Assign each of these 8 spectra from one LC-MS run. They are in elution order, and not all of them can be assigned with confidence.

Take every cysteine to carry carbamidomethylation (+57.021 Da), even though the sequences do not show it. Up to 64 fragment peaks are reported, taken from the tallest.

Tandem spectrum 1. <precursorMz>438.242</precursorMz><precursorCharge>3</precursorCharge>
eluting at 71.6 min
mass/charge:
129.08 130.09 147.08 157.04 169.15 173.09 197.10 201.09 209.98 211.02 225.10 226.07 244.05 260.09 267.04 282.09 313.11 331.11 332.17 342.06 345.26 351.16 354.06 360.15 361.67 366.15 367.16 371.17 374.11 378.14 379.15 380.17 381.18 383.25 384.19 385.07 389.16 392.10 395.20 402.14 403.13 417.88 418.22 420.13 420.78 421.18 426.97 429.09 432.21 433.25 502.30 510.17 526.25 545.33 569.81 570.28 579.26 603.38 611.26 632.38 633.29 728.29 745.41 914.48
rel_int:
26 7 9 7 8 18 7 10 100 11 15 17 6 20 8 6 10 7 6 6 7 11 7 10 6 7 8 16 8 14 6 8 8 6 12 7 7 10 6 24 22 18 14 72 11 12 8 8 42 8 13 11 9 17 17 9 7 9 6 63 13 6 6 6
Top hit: (+43.01)-LSHETVTIELK
Confidence in the match: good
Alternatives: nothing close
PTMs: carbamylation on the N-terminus; Source protein: Small nuclear ribonucleoprotein Sm D1 (SNRPD1, P62314); Order not fixed by the main ion series: none
Labelled peaks: a1+ or y1-H2O+ 129.08 | y1+ 147.08 | b1+ 157.04 | b2-H2O+ 226.07 | b2+ 244.05 | y2+ 260.09 | y3-H2O+ 371.17 | b3+ 381.18 | y3+ 389.16 | y7++ 402.14 | prec-H2O+++ 432.21 | y4+ 502.30 | b4+ 510.17 | y5+ 603.38 | b5+ 611.26 | y8-H2O+ 914.48

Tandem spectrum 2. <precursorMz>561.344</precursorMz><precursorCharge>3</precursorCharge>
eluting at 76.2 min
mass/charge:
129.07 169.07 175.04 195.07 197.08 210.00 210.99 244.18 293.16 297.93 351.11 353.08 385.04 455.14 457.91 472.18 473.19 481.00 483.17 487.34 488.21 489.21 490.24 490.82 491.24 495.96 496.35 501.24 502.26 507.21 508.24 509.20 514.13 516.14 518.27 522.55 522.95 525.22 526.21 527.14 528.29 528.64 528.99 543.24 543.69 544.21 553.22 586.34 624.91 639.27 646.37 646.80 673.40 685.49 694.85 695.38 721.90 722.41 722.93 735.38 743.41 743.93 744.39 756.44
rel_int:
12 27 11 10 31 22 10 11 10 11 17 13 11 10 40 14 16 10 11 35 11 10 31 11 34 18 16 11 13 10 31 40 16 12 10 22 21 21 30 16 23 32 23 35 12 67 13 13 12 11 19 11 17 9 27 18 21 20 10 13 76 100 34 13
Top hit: unassigned

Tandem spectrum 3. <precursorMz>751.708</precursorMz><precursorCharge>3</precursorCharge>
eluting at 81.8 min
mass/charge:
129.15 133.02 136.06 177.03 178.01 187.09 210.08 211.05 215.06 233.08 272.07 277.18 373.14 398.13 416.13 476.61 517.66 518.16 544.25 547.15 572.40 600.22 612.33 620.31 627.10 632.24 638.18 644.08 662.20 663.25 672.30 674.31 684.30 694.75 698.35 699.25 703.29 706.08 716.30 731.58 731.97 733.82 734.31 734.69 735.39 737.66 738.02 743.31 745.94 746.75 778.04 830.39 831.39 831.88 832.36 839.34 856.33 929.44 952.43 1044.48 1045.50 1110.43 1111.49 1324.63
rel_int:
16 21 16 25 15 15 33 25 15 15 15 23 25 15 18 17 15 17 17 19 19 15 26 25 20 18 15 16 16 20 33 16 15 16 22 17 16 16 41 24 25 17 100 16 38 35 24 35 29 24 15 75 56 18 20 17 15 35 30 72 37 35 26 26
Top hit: no confident match

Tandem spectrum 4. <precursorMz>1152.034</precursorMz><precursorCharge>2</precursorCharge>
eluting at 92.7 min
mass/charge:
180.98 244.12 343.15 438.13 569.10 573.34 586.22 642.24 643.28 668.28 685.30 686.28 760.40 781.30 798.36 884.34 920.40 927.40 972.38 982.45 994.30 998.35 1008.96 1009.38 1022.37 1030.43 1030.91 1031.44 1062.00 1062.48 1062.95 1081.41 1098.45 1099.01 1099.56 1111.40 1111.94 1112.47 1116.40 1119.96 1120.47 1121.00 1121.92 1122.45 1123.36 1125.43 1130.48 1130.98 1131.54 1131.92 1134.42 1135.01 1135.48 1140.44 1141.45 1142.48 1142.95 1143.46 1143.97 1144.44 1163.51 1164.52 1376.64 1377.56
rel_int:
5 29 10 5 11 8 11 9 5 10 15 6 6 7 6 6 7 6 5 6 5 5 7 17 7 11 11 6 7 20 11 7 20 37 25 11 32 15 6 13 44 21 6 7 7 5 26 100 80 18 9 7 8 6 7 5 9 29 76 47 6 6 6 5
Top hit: (+43.01)-HCNMVLENVKEM(+15.99)WTEVPK
Confidence in the match: good
Alternatives: nothing close
PTMs: carbamylation on the N-terminus and oxidation on M12; Source protein: Small nuclear ribonucleoprotein Sm D2 (SNRPD2, P62316); Order not fixed by the main ion series: C2-M4, N8-V9, K10-W13, T14-E15, P17-K18
Labelled peaks: b1+ 180.98 | y2+ 244.12 | y3+ 343.15 | b3-NH3+ 438.13 | b4-NH3+ 569.10 | y5+ 573.34 | b4+ 586.22 | b5-NH3+ 668.28 | b5+ 685.30 | b5+ isotope 686.28 | b6-NH3+ 781.30 | b6+ 798.36 | b7+ 927.40 | b16++ 1030.43 | y17++ 1062.48 | a9+ 1112.47 | b9-H2O+ 1122.45 | b9+ 1140.44 | prec-H2O++ 1142.95 | prec-NH3++ 1143.97 | y9+ 1163.51 | y11+ 1376.64 | y11+ isotope 1377.56

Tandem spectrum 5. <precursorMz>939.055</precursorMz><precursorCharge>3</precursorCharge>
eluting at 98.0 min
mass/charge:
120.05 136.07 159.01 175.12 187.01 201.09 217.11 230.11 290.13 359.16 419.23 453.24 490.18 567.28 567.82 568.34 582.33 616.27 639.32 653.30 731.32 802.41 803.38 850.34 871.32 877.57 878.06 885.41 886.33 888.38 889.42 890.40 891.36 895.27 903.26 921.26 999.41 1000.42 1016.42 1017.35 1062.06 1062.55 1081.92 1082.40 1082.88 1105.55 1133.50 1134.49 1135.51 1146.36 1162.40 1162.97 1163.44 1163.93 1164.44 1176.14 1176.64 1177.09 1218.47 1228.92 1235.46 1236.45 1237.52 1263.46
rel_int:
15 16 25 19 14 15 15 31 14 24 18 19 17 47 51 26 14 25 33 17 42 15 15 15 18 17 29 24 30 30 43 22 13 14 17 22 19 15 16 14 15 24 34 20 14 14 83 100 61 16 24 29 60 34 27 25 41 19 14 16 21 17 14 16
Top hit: SAAEMYGSSFDLDYDFQR(+0.98)DYYDR
Confidence in the match: good
Alternatives: nothing close
PTMs: citrullination on R18; Source protein: Isoform C1 of Heterogeneous nuclear ribonucleoproteins C1/C2 (HNRNPC, P07910-2); Order not fixed by the main ion series: S1-A2, G7-D11, L12-D15
Labelled peaks: Imm-F 120.05 | Imm-Y 136.07 | b2+ 159.01 | y1+ 175.12 | b3+ 230.11 | y2+ 290.13 | b4+ 359.16 | y3+ 453.24 | b5+ 490.18 | y8++ 582.33 | y4+ 616.27 | b6+ 653.30 | y5+ 731.32 | y6-NH3+ 871.32 | y21+++ 886.33 | y6+ 888.38 | y7-NH3+ 999.41 | y7-NH3+ isotope 1000.42 | y7+ 1016.42 | y17++ 1081.92 | b11+ 1146.36 | y18++ 1163.93 | y19++ 1228.92 | b21++ 1263.46

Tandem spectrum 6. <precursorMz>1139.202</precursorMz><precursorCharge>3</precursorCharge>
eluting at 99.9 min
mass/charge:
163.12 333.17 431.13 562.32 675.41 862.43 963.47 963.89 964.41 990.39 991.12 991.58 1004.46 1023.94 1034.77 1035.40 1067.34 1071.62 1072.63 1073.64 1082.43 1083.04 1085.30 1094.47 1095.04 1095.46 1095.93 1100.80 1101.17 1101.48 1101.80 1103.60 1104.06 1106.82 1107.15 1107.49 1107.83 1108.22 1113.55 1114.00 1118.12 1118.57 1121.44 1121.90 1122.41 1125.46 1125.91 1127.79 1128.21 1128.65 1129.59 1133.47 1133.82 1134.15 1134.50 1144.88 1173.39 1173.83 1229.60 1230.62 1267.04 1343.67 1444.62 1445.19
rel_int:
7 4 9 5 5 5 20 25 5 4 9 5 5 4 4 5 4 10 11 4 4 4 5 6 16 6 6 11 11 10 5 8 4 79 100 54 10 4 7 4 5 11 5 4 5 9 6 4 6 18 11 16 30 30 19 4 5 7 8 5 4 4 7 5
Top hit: S(+79.97)EMTPEELQKREEEEFNTGPLSVLTQSVK
Confidence in the match: fair
Alternatives: SEMT(+79.97)PEELQKREEEEFNTGPLSVLTQSVK (speculative)
These differ only in where the modification sits.
Source protein: Small nuclear ribonucleoprotein Sm D2 (SNRPD2, P62316)
Labelled peaks for the leading candidate: y3+ 333.17 | b4-H3PO4+ 431.13 | y5+ 562.32 | y6+ 675.41 | b15++ 963.89 | y10+ 1071.62 | b18-H3PO4++ 1095.46 | prec-H3PO4+++ 1106.82 | b9-H2O+ 1107.49 | b9+ 1125.46 | y11+ 1128.65 | y11+ isotope 1129.59 | prec-H2O+++ 1133.47 | y13+ 1343.67

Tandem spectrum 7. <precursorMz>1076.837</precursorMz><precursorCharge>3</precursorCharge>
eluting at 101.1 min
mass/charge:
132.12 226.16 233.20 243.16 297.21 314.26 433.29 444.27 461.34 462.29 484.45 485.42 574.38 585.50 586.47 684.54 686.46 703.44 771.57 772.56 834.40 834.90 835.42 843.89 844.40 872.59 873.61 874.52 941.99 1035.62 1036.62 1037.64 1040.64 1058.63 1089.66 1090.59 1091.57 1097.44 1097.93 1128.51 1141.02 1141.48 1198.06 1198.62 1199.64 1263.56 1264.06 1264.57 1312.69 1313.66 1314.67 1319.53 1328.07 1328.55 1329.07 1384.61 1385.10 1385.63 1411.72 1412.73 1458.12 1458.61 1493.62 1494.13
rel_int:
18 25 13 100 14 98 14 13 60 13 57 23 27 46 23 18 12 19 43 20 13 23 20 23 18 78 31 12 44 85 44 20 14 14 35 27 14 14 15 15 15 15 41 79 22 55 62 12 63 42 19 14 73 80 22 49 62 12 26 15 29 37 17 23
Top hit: NQAFIEMNTEEAANTMVNYYTSVTPVLR plus a sodium ion in place of a proton (+21.982 Da), site not determined
Confidence in the match: good
Alternatives: nothing close
Source protein: Polypyrimidine tract-binding protein 1 (PTBP1, P26599)
Labelled peaks: b2-NH3+ 226.16 | b2+ 243.16 | b3-NH3+ 297.21 | b3+ 314.26 | a4+ 433.29 | b4-NH3+ 444.27 | b4+ 461.34 | b4+ isotope 462.29 | y4+ 484.45 | y4+ isotope 485.42 | b5+ 574.38 | y5+ 585.50 | y5+ isotope 586.47 | y6+ 684.54 | b6-NH3+ 686.46 | b6+ 703.44 | y7+ 771.57 | y7+ isotope 772.56 | b7+ 834.40 | b15-H2O++ 834.90 | b15++ 843.89 | y8+ 872.59 | y8+ isotope 873.61 | y9+ 1035.62 | y9+ isotope 1036.62 | b19++ 1097.93 | y20++ 1141.48 | y21++ 1198.06 | y22++ 1263.56 | y11+ 1312.69 | y11+ isotope 1313.66 | y23++ 1328.55 | y24++ 1385.10 | y12+ 1411.72 | y12+ isotope 1412.73 | y25++ 1458.61 | y26++ 1494.13

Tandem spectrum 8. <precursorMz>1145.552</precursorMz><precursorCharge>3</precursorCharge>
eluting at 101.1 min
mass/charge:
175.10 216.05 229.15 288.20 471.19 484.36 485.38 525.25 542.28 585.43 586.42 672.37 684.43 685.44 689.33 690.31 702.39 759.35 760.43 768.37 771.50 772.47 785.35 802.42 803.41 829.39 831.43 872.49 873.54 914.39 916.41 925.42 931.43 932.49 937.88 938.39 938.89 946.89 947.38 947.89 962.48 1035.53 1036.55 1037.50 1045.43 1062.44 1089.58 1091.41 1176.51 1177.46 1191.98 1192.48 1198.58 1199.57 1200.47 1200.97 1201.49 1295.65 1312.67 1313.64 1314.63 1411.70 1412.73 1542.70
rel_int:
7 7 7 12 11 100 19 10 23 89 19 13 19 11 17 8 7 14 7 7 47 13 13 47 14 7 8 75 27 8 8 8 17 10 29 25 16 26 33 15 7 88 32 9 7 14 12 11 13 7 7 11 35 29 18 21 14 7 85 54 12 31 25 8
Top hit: (+43.01)-GKNQAFIEMNTEEAANTMVNYYTSVTPVLR
Confidence in the match: good
Alternatives: nothing close
PTMs: carbamylation on the N-terminus; Source protein: Polypyrimidine tract-binding protein 1 (PTBP1, P26599); Order not fixed by the main ion series: G1-K2, N3-Q4, M9-N10, T11-E13, A14-T17, P27-V28
Labelled peaks: y1+ 175.10 | b2+ 229.15 | y2+ 288.20 | b4+ 471.19 | y4+ 484.36 | y4+ isotope 485.38 | b5-NH3+ 525.25 | b5+ 542.28 | y5+ 585.43 | y5+ isotope 586.42 | b6-NH3+ 672.37 | y6+ 684.43 | y6+ isotope 685.44 | b6+ 689.33 | b6+ isotope 690.31 | b13++ 768.37 | y7+ 771.50 | y7+ isotope 772.47 | b7-NH3+ 785.35 | b7+ 802.42 | b7+ isotope 803.41 | y8+ 872.49 | y8+ isotope 873.54 | b8-NH3+ 914.39 | b8+ 931.43 | b8+ isotope 932.49 | b17-H2O++ 937.88 | b17++ 947.38 | y9+ 1035.53 | y9+ isotope 1036.55 | b9-NH3+ 1045.43 | b9+ or b19++ 1062.44 | b10+ 1176.51 | b10+ isotope 1177.46 | y10+ 1198.58 | y10+ isotope 1199.57 | b21++ 1200.97 | y11-NH3+ 1295.65 | y11+ 1312.67 | y11+ isotope 1313.64 | y12+ 1411.70 | y12+ isotope 1412.73 | y13+ 1542.70

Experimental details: Sampled organism(s): Homo sapiens. Enzyme: trypsin. Acquisition: HCD on Orbitrap Fusion Lumos. Fragments were measured at unit resolution, so match them within 0.5 m/z.